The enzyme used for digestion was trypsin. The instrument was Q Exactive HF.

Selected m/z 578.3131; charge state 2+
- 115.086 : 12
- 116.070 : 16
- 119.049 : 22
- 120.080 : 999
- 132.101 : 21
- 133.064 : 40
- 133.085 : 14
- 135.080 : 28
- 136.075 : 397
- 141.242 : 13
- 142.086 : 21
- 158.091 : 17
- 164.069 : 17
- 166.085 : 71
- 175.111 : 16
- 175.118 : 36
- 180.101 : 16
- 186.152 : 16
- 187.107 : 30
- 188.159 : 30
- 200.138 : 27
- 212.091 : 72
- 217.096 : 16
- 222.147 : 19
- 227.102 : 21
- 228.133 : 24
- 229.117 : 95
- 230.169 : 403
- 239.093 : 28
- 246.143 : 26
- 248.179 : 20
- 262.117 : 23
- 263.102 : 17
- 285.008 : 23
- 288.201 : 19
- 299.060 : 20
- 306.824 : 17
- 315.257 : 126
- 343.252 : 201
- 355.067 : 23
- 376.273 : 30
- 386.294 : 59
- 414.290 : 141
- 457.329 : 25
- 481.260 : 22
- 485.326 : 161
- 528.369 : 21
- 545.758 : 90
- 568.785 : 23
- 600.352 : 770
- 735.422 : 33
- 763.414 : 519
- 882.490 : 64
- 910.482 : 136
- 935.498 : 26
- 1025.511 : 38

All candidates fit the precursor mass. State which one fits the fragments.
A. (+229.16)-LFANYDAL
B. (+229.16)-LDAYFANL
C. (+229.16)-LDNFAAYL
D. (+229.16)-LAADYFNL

D, which is (+229.16)-LAADYFNL. The b and y ion matches total 2 for A, 4 for B, 2 for C and 8 for D.

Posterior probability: 99%
Explained peaks:
y(1)+ +L 132.10
y(2)+ +N 246.14
b(1)+ +(+229.16)-L 343.25
b(2)+ +A 414.29
b(3)+ +A 485.33
b(4)+ +D 600.35
b(5)+ +Y 763.41
b(6)+ +F 910.48
y(2)-H2O+ 228.13
y(2)-NH3+ 229.12
a(1)+ 315.26
a(2)+ 386.29
a(3)+ 457.33
a(5)+ 735.42
a(6)+ 882.49
int. FN 262.12
imm(F) 120.08
imm(Y) 136.08
whole tag 230.17